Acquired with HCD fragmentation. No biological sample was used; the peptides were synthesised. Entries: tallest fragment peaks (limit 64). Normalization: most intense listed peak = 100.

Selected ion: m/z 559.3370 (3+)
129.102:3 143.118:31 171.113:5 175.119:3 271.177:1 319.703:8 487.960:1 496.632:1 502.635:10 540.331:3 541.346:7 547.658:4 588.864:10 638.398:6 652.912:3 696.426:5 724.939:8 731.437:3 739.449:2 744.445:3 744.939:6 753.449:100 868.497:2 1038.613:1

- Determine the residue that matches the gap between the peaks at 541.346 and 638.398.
  The residue matching the gap of 97.052 is proline (P), residue mass 97.053.

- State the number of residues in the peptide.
  Residues: 17.

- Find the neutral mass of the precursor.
  1674.989 Da; that is (m/z − 1.00728) times 3.

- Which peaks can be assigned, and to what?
  175.119 -> y1 +R, 541.346 -> y5, 271.177 -> y5(2+), 638.398 -> y6 +P, 319.703 -> y6(2+), 739.449 -> y7 +T, 588.864 -> y11(2+), 652.912 -> y12(2+) +K, 696.426 -> y13(2+) +S, 724.939 -> y14(2+) +G, 502.635 -> y15(3+) +G, 540.331 -> y16(3+) +I, 171.113 -> b2 +GI, 1038.613 -> b11, 744.445 -> y15-H2O(2+), 744.939 -> y15-NH3(2+), 143.118 -> a2

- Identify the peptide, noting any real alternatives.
  GIGGSKPRLATPPVVAR, probability 95%